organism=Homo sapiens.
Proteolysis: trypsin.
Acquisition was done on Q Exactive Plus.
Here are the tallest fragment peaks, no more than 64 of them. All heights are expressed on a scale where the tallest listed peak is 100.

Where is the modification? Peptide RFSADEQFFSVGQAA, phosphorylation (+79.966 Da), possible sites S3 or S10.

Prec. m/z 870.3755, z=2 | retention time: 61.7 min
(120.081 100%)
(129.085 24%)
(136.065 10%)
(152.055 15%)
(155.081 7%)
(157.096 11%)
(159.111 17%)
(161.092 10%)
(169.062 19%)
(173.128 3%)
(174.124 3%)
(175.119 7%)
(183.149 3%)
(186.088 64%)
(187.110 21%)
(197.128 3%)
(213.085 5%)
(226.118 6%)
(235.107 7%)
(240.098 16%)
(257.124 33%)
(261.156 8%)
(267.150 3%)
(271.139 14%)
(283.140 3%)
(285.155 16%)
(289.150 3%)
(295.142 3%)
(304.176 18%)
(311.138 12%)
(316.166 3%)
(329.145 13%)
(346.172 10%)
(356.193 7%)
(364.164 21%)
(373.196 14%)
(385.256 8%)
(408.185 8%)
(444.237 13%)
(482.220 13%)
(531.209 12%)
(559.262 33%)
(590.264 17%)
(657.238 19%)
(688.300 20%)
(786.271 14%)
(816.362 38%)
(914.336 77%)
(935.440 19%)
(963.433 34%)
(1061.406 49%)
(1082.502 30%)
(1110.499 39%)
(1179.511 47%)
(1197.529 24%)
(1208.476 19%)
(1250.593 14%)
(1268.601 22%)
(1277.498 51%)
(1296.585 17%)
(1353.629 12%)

b5 at 657.238, b7 at 914.336 and b8 at 1061.406 will fit S3 but will not fit S10. The modification is on S3: RFS[+79.9663]ADEQFFSVGQAA.

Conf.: 0.99
Labelled peaks:
- imm F, 120.081
- b7, 914.336
- internal GQ, 186.088
- b10-H2O, 1277.498
- b8, 1061.406
- b9-H3PO4, 1110.499
- b7-H3PO4, 816.362
- b8-H3PO4, 963.433
- internal GQA, 257.124
- b5-H3PO4, 559.262
- b10-H3PO4, 1197.529
- b6-H3PO4, 688.300
- b5, 657.238
- b9, 1208.476
- b2, 304.176
- internal VGQ, 285.155
- b3-H3PO4, 373.196
- y3-H2O, 271.139
- y4-NH3, 329.145
- b4-H3PO4, 444.237
- b8-H3PO4(2+), 482.220
- b8(2+), 531.209
- b12-H3PO4, 1353.629
- internal VG, 157.096
- y4, 346.172
- y2, 161.092
- internal VGQA, 356.193
- internal FS, 235.107
- internal FF, 295.142
- internal FF-CO, 267.150
- y3, 289.150